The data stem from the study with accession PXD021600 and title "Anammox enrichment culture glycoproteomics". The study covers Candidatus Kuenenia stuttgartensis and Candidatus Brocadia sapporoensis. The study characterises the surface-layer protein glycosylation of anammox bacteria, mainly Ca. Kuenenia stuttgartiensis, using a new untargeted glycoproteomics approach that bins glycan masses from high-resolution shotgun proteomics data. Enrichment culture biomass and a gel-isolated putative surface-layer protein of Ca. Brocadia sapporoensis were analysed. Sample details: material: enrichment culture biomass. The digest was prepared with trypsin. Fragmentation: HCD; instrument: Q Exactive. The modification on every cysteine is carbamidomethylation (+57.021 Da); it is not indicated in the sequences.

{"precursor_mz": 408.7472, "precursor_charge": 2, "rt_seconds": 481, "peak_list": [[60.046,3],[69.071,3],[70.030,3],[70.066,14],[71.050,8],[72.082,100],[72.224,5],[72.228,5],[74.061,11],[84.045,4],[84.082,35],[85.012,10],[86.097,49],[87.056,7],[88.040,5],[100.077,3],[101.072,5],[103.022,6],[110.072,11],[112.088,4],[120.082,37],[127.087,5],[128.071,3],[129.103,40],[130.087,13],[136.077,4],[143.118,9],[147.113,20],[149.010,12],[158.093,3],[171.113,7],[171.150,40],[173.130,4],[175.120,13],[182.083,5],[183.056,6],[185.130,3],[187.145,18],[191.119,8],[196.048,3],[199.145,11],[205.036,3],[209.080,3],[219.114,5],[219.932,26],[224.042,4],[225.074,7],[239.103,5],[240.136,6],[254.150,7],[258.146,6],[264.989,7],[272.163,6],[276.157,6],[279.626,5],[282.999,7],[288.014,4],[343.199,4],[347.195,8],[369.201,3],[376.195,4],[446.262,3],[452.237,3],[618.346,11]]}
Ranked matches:
1. VVATVAEK 99%
Mods: none | Formula: C36H65N9O12 | Monoisotopic mass: 815.4753 Da | Intensity explained: 46% | Protein: TIGR04076 family protein (KsCSTR_02870, Q1PY40) | Location: 10-17 | Neutral mass: 815.480 Da
Interpreted peaks:
m/z 72.082: imm(V)
m/z 74.061: imm(T)
m/z 84.045: imm(E-18)
m/z 84.082: imm(K-17)
m/z 129.103: y1-18
m/z 130.087: y1-17
m/z 147.113: y1
m/z 171.150: a2
m/z 199.145: b2
m/z 254.150: internal VAT-18
m/z 258.146: y2-18
m/z 272.163: internal VAT
m/z 276.157: y2
m/z 343.199: internal ATVA
m/z 347.195: y3
m/z 446.262: y4
m/z 618.346: y6